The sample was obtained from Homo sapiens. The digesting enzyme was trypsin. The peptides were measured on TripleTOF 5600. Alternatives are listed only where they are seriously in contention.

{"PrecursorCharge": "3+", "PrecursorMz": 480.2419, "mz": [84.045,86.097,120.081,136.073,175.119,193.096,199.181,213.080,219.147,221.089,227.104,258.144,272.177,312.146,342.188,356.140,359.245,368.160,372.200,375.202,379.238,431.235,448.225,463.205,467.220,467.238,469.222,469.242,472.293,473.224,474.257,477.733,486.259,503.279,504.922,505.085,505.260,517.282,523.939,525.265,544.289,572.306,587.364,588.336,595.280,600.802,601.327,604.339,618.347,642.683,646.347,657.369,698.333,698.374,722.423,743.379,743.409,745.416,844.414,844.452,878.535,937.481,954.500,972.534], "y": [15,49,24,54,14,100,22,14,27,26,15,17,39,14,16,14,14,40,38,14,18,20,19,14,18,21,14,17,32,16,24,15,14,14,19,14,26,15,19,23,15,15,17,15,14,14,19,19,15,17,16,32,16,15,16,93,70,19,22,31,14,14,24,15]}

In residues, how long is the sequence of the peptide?
Number of residues: 12.

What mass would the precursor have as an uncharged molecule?
1437.704 Da, found by subtracting 1.00728 from the m/z and multiplying the difference by 3.

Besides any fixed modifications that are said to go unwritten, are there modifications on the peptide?
No, none.

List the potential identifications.
GYFVQTPEELQK
Assignment confidence: 95%
Alternative assignments: none in contention

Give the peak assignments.
mz,ion
84.045,imm. E-H2O
86.097,imm. L/I
120.081,imm. F
136.073,imm. Y
193.096,a2
221.089,b2
258.144,y2-NH3
356.140,int(PEE)
368.160,b3
372.200,y6++
375.202,int(FVQ)
467.220,b4
595.280,b5
600.802,y10-H2O++
646.347,y5
743.379,y6
844.452,y7
954.500,y8-H2O

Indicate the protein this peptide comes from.
2-hydroxyacyl-CoA lyase 1 (HACL1, Q9UJ83), residues 529 to 540.

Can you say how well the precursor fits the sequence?
The expected m/z is 480.2453, making the error -7.0 ppm.